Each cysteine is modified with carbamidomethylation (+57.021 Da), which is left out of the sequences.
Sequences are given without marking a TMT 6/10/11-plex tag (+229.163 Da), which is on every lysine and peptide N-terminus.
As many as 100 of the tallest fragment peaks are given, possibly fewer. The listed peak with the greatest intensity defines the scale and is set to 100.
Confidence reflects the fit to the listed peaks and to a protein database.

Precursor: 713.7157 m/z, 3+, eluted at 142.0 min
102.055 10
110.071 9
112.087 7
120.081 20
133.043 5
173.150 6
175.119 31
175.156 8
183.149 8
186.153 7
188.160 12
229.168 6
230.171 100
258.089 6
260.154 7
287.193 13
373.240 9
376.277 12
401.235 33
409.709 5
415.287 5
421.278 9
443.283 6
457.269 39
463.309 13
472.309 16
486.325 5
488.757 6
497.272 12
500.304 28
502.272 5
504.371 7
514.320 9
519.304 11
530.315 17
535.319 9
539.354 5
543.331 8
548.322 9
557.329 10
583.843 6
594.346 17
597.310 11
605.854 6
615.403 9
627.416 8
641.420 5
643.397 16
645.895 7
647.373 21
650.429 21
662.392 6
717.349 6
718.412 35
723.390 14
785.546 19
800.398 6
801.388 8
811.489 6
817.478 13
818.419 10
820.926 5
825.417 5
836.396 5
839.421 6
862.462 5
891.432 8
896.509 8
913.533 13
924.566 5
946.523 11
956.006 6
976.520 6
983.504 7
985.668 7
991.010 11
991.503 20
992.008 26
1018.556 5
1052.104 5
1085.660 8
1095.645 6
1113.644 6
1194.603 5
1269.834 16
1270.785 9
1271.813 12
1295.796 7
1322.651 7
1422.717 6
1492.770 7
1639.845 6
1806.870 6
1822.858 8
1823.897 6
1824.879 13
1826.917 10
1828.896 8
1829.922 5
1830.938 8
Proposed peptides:
  GNVFAVEAENREMSK (99%)
PTMs: only the fixed ones
Formula: C86[13C]8H153N23[15N]2O29S
Monoisotopic mass: 2138.1196 Da
Mass error: +2.7 ppm
Explained intensity: 38%
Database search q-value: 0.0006
From protein: 3'-5' RNA helicase YTHDC2 (Ythdc2, B2RR83)
Residues: 166-180
Protein's organism: Mus musculus
Residues the ladder does not order: A8-E9, N10-R11
Peak identities: 102.055 (immonium E) | 112.087 (immonium R-NH3) | 120.081 (immonium F) | 230.171 (cleaved tag) | 287.193 (b1) | 373.240 (a2) | 376.277 (y1) | 401.235 (b2) | 463.309 (y2) | 472.309 (a3) | 488.757 (y6-NH3(2+)) | 497.272 (y6(2+)) | 500.304 (b3) | 594.346 (y3) | 597.310 (y8(2+)) | 647.373 (b4) | 718.412 (b5) | 723.390 (y4) | 817.478 (b6) | 862.462 (y5-NH3) | 946.523 (b7) | 1322.651 (y9) | 1492.770 (y11) | 1639.845 (y12)
Probably co-isolated: IGRIEDVTPIPSDSTRR [z=3] - 175.119 (y1) | 519.304 (y4) | 818.419 (y7) | 913.533 (b6) | 1113.644 (b8)

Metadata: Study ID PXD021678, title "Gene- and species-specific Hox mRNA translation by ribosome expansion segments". The sample was taken from Mus musculus. Experimental condition: strain: C3H/10T1/2; material: cell lysate; extract: 4xS1m aptamer RNA pulldown, RNase A eluate. Proteins were digested with trypsin. Peptides were fragmented with HCD and the spectra were recorded on LTQ Orbitrap Elite.